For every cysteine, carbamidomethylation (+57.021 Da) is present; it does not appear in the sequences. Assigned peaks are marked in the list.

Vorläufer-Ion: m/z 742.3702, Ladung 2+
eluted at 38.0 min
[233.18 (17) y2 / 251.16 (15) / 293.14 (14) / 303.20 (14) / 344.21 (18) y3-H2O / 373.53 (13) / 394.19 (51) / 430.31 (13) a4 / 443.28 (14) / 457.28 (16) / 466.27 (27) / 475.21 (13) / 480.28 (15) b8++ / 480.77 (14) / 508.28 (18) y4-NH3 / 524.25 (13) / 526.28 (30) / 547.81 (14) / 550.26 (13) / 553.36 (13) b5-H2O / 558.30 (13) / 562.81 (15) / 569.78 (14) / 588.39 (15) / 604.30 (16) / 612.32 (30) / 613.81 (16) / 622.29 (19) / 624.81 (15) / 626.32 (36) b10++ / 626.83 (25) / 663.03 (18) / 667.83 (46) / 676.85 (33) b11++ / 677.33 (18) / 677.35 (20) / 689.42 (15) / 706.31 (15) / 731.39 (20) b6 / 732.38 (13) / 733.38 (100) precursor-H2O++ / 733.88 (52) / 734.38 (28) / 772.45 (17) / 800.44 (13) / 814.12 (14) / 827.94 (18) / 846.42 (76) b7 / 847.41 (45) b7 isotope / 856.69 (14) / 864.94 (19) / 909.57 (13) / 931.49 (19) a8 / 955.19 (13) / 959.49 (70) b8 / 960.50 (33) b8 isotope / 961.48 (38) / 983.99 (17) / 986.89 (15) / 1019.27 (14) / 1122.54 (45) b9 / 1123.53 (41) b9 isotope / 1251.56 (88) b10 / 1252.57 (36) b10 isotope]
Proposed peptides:
1) KLDTLCDLYETL (99%)
Formula: C65H106N14O23S
Calculated mass: 1482.7276 Da
Mass error: -1.2 ppm
Backbone bonds with an ion: 6 of 11
Measured neutral mass: 1482.726 Da

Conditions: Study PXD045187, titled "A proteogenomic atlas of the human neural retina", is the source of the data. Organism(s): Homo sapiens. Recorded for this sample: material: neural retina; clinical group: healthy (no visual impairment). Protein digestion was performed with chymotrypsin. Mass spectrometer used: timsTOF Pro 2. Fragment masses are of low resolution, good to about 0.5 m/z.